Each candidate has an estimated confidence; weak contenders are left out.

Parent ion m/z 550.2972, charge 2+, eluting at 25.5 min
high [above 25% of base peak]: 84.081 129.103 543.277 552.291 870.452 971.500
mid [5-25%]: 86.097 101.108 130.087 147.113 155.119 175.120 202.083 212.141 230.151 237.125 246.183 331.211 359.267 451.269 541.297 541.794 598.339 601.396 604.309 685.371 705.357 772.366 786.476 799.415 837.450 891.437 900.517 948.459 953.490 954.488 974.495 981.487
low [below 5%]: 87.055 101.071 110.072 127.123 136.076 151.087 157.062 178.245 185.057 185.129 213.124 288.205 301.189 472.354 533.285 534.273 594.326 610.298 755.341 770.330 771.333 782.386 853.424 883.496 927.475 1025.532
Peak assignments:
immonium K-NH3 84.081
immonium L/I 86.097
immonium N 87.055
a1 101.108
immonium Y 136.076
y1 175.120
b2-H2O 212.141
b2-NH3 213.124
b2 230.151
y2 288.205
b3 301.189
y3 451.269
parent-H2O(2+) 541.297
y4 598.339
y5 685.371
y6-NH3 782.386
y6 799.415
y7-NH3 853.424
y7 870.452
y8-H2O 953.490
y8-H2O 13C 954.488
y8 971.500
Best candidate: KTANSFYLR
Probability: 99%
Runners-up: none
Modifications: none; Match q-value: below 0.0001; Observed mass: 1098.580 Da; Residues the ladder does not order: none

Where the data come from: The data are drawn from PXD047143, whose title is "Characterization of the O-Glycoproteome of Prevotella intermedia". The sample was sourced from Prevotella intermedia ATCC 25611 = DSM 20706. The proteins were cleaved with trypsin. Spectra from Orbitrap Fusion Lumos.